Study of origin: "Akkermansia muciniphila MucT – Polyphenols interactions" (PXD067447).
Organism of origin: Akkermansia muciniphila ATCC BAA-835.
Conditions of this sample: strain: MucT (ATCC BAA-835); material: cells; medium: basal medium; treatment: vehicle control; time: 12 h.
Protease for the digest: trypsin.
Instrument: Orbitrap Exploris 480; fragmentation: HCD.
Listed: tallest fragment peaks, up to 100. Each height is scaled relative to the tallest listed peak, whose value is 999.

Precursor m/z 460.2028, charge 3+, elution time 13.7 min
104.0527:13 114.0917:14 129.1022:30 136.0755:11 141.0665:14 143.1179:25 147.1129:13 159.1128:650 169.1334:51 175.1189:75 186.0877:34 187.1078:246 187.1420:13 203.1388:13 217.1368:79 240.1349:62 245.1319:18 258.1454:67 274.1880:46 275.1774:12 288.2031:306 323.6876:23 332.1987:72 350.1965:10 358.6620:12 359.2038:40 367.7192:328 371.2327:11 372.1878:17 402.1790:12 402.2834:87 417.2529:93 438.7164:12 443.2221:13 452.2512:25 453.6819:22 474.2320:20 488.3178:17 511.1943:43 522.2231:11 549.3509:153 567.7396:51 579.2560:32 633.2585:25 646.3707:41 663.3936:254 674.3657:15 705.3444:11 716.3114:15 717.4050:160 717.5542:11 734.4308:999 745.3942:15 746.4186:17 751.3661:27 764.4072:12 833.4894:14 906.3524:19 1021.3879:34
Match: IMIDCSHGNSC[Propionamide]K
Est. probability: 0.35
Fragment ions:
imm. M: 104.0527
y1-18: 129.1022
y1: 147.1129
a2: 217.1368
b2: 245.1319
y6^2+: 358.6620
y7^2+: 402.1790
y8^2+: 453.6819
y9^2+: 511.1943
y10^2+: 567.7396
y5: 579.2560
y11^2+: 633.2585
y6: 716.3114
y8: 906.3524
y9: 1021.3879